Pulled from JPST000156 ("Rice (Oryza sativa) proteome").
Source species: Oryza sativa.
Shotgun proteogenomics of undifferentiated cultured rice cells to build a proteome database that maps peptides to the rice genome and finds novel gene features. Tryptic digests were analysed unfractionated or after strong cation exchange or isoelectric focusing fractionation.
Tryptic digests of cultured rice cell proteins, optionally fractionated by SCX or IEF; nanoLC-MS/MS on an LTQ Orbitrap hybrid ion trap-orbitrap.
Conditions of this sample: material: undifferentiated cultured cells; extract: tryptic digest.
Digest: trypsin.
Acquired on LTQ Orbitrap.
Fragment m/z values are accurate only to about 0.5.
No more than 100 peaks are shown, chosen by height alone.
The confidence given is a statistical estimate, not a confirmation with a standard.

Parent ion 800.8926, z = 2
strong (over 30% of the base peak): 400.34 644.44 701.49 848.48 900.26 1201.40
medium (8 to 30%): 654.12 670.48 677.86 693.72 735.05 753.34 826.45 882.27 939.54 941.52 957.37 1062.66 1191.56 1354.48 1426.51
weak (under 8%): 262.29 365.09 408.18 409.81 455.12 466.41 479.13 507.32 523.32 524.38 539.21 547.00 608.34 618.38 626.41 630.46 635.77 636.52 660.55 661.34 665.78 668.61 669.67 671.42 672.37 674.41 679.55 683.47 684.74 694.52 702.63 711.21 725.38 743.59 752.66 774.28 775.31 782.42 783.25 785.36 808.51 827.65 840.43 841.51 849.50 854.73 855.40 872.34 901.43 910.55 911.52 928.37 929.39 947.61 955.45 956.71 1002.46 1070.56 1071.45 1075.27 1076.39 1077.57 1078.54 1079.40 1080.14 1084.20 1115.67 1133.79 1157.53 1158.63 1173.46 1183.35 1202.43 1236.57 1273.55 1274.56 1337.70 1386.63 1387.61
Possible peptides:
- FVYEDVFGPFPQR, 99%
Chemical formula: C78H105N17O20 | Cleavages seen: 9 of 12
Labelled peaks: 400.34 -> y3, 539.21 -> b4, 644.44 -> y5, 654.12 -> b5, 677.86 -> y11²⁺, 701.49 -> y6, 702.63 -> y6 M+1, 725.38 -> a6, 753.34 -> b6, 848.48 -> y7, 849.50 -> y7 M+1, 882.27 -> b7-H2O, 900.26 -> b7, 901.43 -> b7 M+1, 939.54 -> b8-H2O, 947.61 -> y8, 957.37 -> b8, 1062.66 -> y9, 1191.56 -> y10, 1201.40 -> b10, 1202.43 -> b10 M+1, 1337.70 -> y11-NH3, 1354.48 -> y11, 1426.51 -> b12